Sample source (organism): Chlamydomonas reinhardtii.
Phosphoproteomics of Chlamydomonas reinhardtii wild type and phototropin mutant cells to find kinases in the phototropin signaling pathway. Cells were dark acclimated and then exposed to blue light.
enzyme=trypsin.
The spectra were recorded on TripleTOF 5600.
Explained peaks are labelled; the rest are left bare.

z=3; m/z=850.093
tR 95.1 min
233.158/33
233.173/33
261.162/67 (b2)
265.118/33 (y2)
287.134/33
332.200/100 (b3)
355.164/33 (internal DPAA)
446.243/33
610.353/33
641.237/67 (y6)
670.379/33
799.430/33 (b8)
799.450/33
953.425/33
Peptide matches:
* FLALDPAAAYITGQVYNVDGGM(ox)VM(ox) (60%)
* other (40%)
Observed mass: 2547.257 Da